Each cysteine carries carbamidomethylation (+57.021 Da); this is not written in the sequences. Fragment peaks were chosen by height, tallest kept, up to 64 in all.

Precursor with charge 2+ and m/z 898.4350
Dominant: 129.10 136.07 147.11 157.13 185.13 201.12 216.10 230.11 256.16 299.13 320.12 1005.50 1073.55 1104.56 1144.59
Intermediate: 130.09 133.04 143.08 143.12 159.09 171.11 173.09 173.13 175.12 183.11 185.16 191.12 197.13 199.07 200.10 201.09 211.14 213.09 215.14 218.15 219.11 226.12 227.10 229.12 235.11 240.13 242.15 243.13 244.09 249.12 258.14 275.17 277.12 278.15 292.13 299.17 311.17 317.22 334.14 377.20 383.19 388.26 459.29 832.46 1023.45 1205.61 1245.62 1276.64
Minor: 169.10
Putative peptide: GDFAEATVGCTDLAIGAK
How sure: 90%
PTMs: only the fixed ones
Elemental formula: C76H122N20O28S
Theoretical neutral mass: 1794.8458 Da
Mass error: +5.4 ppm
Source protein: Glycerol-3-phosphate dehydrogenase [NAD(+)] (PANT1444_LOCUS14174, A0A7S0EYM2)
Precursor neutral mass: 1794.855 Da
Order not fixed by the main ion series: G1-F3, A4-E5, G9-L13
Fragment assignments:
m/z 147.11: y1
m/z 218.15: y2
m/z 275.17: y3
m/z 388.26: y4
m/z 459.29: y5
m/z 1005.50: y10
m/z 1104.56: y11
m/z 1205.61: y12
m/z 1276.64: y13
m/z 320.12: b3
m/z 129.10: y1-H2O
m/z 130.09: y1-NH3
m/z 201.12: y2-NH3
m/z 258.14: y3-NH3
m/z 292.13: a3
m/z 242.15: AIG internal
m/z 334.14: DFA internal
m/z 133.04: imm(C(cam))

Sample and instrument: Sample origin: Phaeocystis antarctica. The proteins were cleaved with trypsin. These spectra were measured on Q Exactive.